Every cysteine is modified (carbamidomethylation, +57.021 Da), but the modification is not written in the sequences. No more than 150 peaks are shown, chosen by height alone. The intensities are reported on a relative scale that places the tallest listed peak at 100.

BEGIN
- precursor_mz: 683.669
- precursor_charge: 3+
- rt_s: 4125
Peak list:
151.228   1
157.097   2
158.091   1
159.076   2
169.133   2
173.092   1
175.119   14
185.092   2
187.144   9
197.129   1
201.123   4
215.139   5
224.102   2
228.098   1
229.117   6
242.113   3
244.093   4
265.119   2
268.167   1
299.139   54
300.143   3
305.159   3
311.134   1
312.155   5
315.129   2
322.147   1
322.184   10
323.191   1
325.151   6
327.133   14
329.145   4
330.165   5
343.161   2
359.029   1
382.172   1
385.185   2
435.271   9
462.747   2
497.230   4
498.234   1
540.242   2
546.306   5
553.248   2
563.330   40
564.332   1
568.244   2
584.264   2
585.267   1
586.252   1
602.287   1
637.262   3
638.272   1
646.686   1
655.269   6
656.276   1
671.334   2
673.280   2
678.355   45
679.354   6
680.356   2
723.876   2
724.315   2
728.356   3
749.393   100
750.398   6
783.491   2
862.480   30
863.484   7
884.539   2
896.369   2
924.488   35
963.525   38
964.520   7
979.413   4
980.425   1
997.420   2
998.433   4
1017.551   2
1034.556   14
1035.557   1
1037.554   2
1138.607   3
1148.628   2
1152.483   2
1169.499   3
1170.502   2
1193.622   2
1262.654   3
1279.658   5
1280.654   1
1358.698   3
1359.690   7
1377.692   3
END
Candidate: YYTGTSPSGTATLADQLFR (99%)
PTMs: none
Molecular formula: C91H137N23O31
Theoretical neutral mass: 2047.9851 Da
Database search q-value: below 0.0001
Source protein: non-reducing end alpha-L-arabinofuranosidase (SMACR_08931, A0A8S8ZM34)
Residues: 365-383
Species: Sordaria macrospora
Identified fragments:
749.393  y6
299.139  a2
678.355  y5
563.330  y4
963.525  y8
862.480  y7
175.119  y1
327.133  b2
1034.556  y9
322.184  y2
435.271  y3
187.144  int. TL-CO
863.484  y7 isotope
964.520  y8 isotope
1359.690  y13-NH3
655.269  b6-H2O
750.398  y6 isotope
679.354  y5 isotope
546.306  y4-NH3
1279.658  y12
215.139  int. TL
329.145  int. SPSG
244.093  int. DQ
1169.499  b12-H2O
1358.698  y13-H2O
300.143  a2 isotope
305.159  y2-NH3
242.113  int. PSG
1170.502  b12-H2O isotope
315.129  int. ADQ
185.092  int. SP
680.356  y5 2nd isotope
568.244  b5-H2O
265.119  int. YT
997.420  b10-H2O
159.076  int. TG
673.280  b6
896.369  b9-H2O
157.097  int. SP-CO
343.161  int. GTSP
224.102  int. PSG-H2O
1035.557  y9 isotope
586.252  b5
564.332  y4 isotope
197.129  int. TL-H2O
158.091  y1-NH3
173.092  int. TA
656.276  b6-H2O isotope
1280.654  y12 isotope
323.191  y2 isotope

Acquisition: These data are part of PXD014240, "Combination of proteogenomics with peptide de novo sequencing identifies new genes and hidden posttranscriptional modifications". Species of origin: Sordaria macrospora. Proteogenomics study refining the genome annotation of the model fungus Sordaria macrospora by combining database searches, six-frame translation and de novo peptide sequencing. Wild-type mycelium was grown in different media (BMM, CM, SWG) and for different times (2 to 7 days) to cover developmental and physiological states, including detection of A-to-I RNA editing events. Sample details: strain: R19027 (wild type); genotype: wild type; genome: PRJNA391581; material: mycelium; time: 7 days; medium: BMM liquid medium; method: trypsin digestion, pH 8. Protease: trypsin.